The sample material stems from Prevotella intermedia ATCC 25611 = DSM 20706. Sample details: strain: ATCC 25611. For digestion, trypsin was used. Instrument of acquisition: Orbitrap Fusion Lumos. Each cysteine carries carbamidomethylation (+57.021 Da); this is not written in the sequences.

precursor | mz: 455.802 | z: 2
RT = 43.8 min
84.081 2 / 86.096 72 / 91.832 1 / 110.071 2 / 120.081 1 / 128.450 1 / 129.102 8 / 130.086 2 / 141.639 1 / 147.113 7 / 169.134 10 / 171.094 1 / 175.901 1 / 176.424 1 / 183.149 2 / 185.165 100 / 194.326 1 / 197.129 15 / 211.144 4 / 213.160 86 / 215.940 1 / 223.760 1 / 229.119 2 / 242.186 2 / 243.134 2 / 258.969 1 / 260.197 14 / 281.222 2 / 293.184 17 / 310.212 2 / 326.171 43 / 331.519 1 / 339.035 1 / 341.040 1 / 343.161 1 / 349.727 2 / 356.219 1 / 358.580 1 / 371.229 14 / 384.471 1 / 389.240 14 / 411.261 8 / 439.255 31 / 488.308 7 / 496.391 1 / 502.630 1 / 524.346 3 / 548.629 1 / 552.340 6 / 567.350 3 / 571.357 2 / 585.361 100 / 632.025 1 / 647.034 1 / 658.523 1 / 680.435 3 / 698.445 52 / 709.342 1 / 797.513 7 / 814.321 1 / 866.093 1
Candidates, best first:
1. LVIPVELK (prob. 99%)
Mods: none
Bonds covered: 7 of 7
Neutral mass: 909.589 Da
Specificity: one end was not made by the enzyme
Fragment annotation:
- a2, 185.165
- y5, 585.361
- b2, 213.160
- immonium L/I, 86.096
- y6, 698.445
- internal PVE, 326.171
- internal IPVE, 439.255
- y5++, 293.184
- internal PV, 197.129
- y3-H2O, 371.229
- y2, 260.197
- y3, 389.240
- internal PV-CO, 169.134
- y1-H2O, 129.102
- y1, 147.113
- y4, 488.308
- y7, 797.513
- internal IP, 211.144
- y5-H2O, 567.350
- y6-H2O, 680.435
- y1-NH3, 130.086
- internal VE, 229.119
- internal IP-CO, 183.149
- internal EL, 243.134
- internal VIP, 310.212
- y6++, 349.727
- immonium K-NH3, 84.081
- y2-H2O, 242.186